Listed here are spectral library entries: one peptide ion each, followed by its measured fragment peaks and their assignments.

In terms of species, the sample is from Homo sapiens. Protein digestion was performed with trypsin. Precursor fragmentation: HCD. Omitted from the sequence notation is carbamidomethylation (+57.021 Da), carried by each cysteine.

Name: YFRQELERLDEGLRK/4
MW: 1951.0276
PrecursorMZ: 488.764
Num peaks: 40
102.055 8 immonium E
119.048 3
120.081 8 immonium F
120.482 2
125.915 2
129.102 4 y1-H2O
130.086 3 y1-NH3
136.076 100 immonium Y
136.084 3
147.044 8
147.112 5 y1
161.724 2
183.113 2
206.305 2
283.144 10 a2
370.917 2
384.453 2
473.322 4 y4
493.791 4 y8^2
543.306 3
547.978 4 y13^3
548.310 6 y13^3 isotope
558.315 3 y9^2
570.298 3
591.325 2
591.662 4
596.994 17 y14^3
602.369 3 y5
612.662 6
614.862 5 y10^2
628.456 2
676.357 2
684.922 5
724.354 4 b5
732.915 2
735.416 2
832.562 4
1404.023 2
1477.546 2
1932.267 2
Confidence in the match: 99%

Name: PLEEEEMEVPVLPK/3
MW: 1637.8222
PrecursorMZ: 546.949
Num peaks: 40
102.055 38 immonium E
104.053 42 immonium M
110.071 15
120.081 18
129.102 22 y1-H2O
130.086 10 y1-NH3
136.076 13
147.113 21 y1
169.134 25 internal VP-CO
183.149 23 a2
185.165 10
197.128 43 internal VP
201.124 9
211.144 20 b2
226.155 16 y2-H2O
241.082 9 internal EE-H2O
243.134 7 internal LE
244.165 95 y2
259.092 15 internal EE
261.091 18 internal EM
277.189 47 y5^2
310.212 25 internal PVL
340.187 26 b3
357.249 33 y3
388.134 8 internal EEE
409.279 7 internal VPVL
451.219 7 b4-H2O
456.316 7 y4
469.229 26 b4
553.371 100 y5
580.263 9 b5-H2O
598.271 30 b5
599.266 9
652.439 25 y6
709.298 8 b6-H2O
727.314 55 b6
781.484 18 y7
782.349 8
858.355 15 b7
987.398 23 b8
Confidence in the match: 99%

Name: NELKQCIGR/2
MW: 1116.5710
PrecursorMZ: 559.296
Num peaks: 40
110.072 17
129.103 60
137.104 7
137.117 17
151.138 6
155.128 20
175.120 17 y1
199.072 6
200.140 52
207.113 9
216.099 39 a2
226.083 16 b2-H2O
231.099 28
232.142 20 y2
235.109 7
244.094 86 b2
268.213 15
292.131 45
299.174 12
325.233 25
346.126 7
357.178 28 b3
377.219 15
381.210 23 y6^2
437.751 31 y7^2
493.267 17 y8-H2O^2
502.275 6 y8^2
505.260 34 y4
517.403 15
550.783 46 prec-NH3^2
551.798 11
616.292 13 y5-NH3
633.316 100 y5
645.329 14
746.383 41
761.412 86 y6
829.418 27
874.494 42 y7
893.416 42
1016.480 11
Confidence in the match: 99%

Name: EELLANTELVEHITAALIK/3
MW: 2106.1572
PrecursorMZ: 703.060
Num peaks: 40
102.055 13 a1
120.081 33
129.103 19 y1-H2O
130.087 16 y1-NH3
136.076 11
147.113 37 y1
195.077 10
199.181 27 internal LL-CO
213.087 17
216.098 19 internal NT
227.176 16 internal LL
231.098 59 a2
241.082 32 b2-H2O
259.093 100 b2
260.197 26 y2
326.171 20
354.166 61 b3-H2O
372.177 40 b3
373.281 13 y3
439.256 17
467.251 18 b4-H2O
529.262 12
604.375 14 y11^2
616.404 20 y6
669.396 10
719.421 23 y13^2
729.488 16 y7
767.933 18 y14-NH3^2
776.441 47 y14^2
790.415 14
803.449 21 y15-NH3^2
811.959 91 y15^2
866.546 28 y8
868.499 29 y16^2
925.045 11 y17^2
995.590 47 y9
1094.659 37 y10
1207.741 20 y11
1250.635 10
1363.723 15
Confidence in the match: 99%

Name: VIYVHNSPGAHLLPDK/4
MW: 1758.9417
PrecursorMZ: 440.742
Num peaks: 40
100.076 14
102.055 17
110.072 100 immonium H
120.081 59
129.102 33 y1-H2O
130.086 36 y1-NH3
136.076 74 immonium Y
147.113 46 y1
173.128 27
175.119 14
185.165 85 a2
233.128 15
235.144 32
237.135 15 internal VH
249.160 25 internal IY-CO
252.109 17 internal HN
262.139 13 y2
277.155 17 internal IY
278.150 22
306.145 20
351.158 16
359.192 68 y3
361.713 13 y6^2
404.516 48
419.192 55
425.849 20
429.226 53 y12^3
472.215 13
472.276 20 y4
474.269 16 y9^2
482.225 15
516.603 22 y14^3
528.226 22
538.769 17
585.300 18
585.361 14 y5
619.306 14
643.335 27 y12^2
732.369 23
782.365 15
Confidence in the match: 99%